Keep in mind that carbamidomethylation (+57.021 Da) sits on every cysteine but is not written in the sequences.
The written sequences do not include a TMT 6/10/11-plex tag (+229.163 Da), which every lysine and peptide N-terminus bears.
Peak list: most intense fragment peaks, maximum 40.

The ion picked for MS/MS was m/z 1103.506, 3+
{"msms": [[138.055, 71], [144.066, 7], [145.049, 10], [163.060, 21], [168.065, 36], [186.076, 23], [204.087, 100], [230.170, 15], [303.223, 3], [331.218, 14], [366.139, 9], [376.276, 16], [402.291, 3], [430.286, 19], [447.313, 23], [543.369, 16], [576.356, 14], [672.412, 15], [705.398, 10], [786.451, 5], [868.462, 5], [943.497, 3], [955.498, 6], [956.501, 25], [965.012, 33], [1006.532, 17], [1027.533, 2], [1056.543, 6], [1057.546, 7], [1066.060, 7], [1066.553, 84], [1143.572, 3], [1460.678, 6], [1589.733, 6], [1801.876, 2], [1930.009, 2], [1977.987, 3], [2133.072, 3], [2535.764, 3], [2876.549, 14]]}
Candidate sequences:
1. TVLEN[Glycan:HexNAc2Hex6]STSYEEAK via the M+1 peak (0.90)
Modified residues: an N-glycan of composition HexNAc2Hex6 on N5; Calculated monoisotopic mass: 3306.4901 Da; Backbone bonds with an ion: 12 of 12; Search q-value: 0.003; Species: Homo sapiens
Fragment assignments: 138.055 -> HexNAc fragment oxonium; 144.066 -> HexNAc fragment oxonium; 168.065 -> HexNAc-2H2O oxonium; 186.076 -> HexNAc-H2O oxonium; 204.087 -> HexNAc oxonium; 230.170 -> intact tag; 303.223 -> a1; 331.218 -> b1; 366.139 -> HexHexNAc oxonium; 376.276 -> y1; 402.291 -> a2; 430.286 -> b2; 447.313 -> y2; 543.369 -> b3; 576.356 -> y3; 672.412 -> b4; 705.398 -> y4; 786.451 -> b5; 868.462 -> y5; 955.498 -> y6; 956.501 -> y6+i; 965.012 -> Y0^2; 1056.543 -> y7; 1057.546 -> y7+i; 1066.553 -> Y1^2; 1143.572 -> y8

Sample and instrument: This sample is of Homo sapiens origin. Conditions of this sample: material: lung tissue; clinical group: never-smoker lung adenocarcinoma without EGFR or ALK alteration; extract: tryptic peptides, high-pH reversed-phase fraction, global proteome; fraction: 21. Digestion: trypsin. Instrument: Q Exactive, HCD.